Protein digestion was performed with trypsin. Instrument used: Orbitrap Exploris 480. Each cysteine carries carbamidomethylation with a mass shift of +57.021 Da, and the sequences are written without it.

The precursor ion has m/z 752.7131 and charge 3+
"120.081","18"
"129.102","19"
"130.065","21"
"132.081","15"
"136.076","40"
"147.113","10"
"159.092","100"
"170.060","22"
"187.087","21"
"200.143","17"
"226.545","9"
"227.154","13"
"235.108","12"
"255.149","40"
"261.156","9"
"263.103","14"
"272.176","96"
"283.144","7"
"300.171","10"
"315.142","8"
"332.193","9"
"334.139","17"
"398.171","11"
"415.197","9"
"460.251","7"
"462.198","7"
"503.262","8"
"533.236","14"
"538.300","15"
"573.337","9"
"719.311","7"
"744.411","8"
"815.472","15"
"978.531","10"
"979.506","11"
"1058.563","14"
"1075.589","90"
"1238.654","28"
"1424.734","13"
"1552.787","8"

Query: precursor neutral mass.
A neutral mass of 2255.117 Da follows from (m/z − 1.00728) × 3.

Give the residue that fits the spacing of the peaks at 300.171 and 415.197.
Gap of 115.026 observed, consistent with residue mass 115.027 for aspartate (D).

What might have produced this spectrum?
WIDFAAGAWYPYNKLQANK [99%]

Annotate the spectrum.
120.081 (immonium F) | 129.102 (y1-18) | 136.076 (immonium Y) | 147.113 (y1) | 159.092 (immonium W) | 235.108 (internal DF-28) | 261.156 (y2) | 263.103 (internal DF) | 272.176 (a2) | 300.171 (b2) | 315.142 (internal GAW) | 332.193 (y3) | 334.139 (internal DFA) | 415.197 (b3) | 460.251 (y4) | 503.262 (internal PYNK) | 538.300 (y9^2) | 573.337 (y5) | 815.472 (y7) | 978.531 (y8) | 1058.563 (y9-17) | 1075.589 (y9) | 1238.654 (y10) | 1424.734 (y11) | 1552.787 (y13)

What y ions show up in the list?
y1, y2, y3, y4, y5, y7, y8, y9, y10, y11 and y13.